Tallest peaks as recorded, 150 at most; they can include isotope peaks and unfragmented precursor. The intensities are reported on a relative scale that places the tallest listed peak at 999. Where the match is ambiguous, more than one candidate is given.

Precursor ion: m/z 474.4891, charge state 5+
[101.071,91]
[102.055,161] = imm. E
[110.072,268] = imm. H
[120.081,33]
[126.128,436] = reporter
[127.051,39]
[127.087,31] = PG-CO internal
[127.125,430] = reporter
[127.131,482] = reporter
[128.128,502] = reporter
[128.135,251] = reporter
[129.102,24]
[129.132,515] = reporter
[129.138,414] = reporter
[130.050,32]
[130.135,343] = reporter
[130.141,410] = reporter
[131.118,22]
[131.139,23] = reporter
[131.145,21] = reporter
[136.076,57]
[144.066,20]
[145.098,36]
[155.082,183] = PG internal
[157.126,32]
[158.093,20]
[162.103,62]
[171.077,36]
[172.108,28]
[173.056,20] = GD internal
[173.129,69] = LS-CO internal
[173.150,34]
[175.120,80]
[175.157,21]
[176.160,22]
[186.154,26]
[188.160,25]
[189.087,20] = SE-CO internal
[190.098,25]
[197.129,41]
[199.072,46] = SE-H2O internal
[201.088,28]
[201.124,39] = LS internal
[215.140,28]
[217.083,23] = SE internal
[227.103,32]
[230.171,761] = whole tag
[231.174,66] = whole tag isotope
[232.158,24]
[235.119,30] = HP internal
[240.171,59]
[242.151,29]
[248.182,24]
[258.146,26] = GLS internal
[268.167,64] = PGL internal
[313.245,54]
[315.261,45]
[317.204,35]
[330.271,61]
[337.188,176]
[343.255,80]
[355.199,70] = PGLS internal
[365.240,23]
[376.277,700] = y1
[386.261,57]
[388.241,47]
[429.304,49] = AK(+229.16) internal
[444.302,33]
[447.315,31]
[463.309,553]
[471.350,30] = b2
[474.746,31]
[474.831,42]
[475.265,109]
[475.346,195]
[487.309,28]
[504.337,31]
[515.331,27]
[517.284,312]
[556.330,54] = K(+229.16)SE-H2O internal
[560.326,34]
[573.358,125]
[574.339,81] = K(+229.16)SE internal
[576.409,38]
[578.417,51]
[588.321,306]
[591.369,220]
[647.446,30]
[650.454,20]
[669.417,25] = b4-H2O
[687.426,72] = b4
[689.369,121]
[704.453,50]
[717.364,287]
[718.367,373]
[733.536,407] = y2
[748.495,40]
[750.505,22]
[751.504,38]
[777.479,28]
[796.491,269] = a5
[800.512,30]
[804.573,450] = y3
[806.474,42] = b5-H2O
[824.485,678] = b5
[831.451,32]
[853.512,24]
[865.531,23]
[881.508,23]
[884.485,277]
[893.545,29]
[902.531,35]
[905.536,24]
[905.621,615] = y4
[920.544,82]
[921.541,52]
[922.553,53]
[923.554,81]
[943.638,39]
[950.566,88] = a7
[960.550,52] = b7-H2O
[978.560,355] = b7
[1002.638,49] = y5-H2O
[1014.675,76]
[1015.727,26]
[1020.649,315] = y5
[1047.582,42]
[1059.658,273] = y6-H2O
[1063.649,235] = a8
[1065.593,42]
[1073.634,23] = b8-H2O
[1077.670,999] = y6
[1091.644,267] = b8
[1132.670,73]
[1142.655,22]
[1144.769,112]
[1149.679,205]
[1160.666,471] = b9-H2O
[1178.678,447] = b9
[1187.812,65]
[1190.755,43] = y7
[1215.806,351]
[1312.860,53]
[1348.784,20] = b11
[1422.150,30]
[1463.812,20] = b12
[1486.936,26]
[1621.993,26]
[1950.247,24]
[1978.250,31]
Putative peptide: IK(+229.16)SEHPGLSIGDTAK(+229.16)K(+229.16)
Match probability: 99%
Lower-ranked matches: none
PTMs: a TMT 6/10/11-plex tag on K2, a TMT 6/10/11-plex tag on K15 and a TMT 6/10/11-plex tag on K16 | Calculated mass: 2367.4094 Da | Precursor error: -0.1 ppm | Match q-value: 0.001 | From protein: High mobility group protein B2 (HMGB2, P26583) | Location: 113-128 | Precursor neutral mass: 2367.409 Da | Order not fixed by the main ion series: I1-K2, S3-E4, P6-G7

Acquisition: Organism: Homo sapiens. Sample details: strain: iPSC line with NKX2-1 GFP and SFTPC tdTomato reporters; material: iPSC-derived alveolar epithelial type 2 cells; genotype: doxycycline-inducible KRAS G12D in AAVS1; extract: whole proteome; tmt mix: doxycycline vs vehicle. The proteins had been digested by trypsin. Analysis was carried out on Q Exactive HF-X. These are deconvoluted peaks, so an ion of higher charge, the precursor included, can appear at its 1+ m/z.